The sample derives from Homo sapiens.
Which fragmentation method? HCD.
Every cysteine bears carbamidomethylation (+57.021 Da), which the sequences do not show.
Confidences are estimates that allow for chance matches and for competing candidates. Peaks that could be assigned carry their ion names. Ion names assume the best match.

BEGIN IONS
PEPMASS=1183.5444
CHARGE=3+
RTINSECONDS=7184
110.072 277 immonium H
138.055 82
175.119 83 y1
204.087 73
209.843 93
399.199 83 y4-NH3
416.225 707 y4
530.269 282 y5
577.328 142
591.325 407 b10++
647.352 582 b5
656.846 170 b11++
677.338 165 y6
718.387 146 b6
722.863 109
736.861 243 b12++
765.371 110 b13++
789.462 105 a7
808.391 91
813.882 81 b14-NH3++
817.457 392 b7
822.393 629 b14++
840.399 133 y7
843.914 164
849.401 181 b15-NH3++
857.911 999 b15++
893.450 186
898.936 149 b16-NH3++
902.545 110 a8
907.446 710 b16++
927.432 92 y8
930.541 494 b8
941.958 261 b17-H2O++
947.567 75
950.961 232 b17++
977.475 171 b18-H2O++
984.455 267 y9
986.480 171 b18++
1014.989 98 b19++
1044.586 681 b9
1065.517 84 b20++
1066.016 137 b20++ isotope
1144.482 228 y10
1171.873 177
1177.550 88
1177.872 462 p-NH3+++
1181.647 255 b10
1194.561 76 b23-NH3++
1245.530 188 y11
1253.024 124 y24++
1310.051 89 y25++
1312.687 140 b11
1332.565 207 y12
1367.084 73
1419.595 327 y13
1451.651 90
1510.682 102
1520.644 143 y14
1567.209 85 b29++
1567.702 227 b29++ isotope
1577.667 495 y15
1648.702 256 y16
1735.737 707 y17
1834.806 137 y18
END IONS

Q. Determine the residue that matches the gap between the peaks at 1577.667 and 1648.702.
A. A gap of 71.035 fits alanine (A), residue mass 71.037.

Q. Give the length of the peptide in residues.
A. Residues: 33.

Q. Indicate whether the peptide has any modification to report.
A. The answer is no.

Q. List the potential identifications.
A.
* RIYVDAVINHMCGNAVSAGTSSTCGSYFNPGSR (very strong)

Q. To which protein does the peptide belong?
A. Pancreatic alpha-amylase (AMY2A, P04746), residues 107 to 139 (other genes whose proteins hold it: 3).

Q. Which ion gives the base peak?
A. m/z 857.911 = b15++; the first 15 residues (RIYVDAVINHMCGNA), charge 2+.

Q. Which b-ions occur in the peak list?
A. b5, b6, b7, b8, b9, b10, b11, b12, b13, b14, b15, b16, b17, b18, b19, b20 and b29.

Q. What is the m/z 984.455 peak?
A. The signal at m/z 984.455 is annotated y9: the last 9 residues (GSYFNPGSR), charge 1+.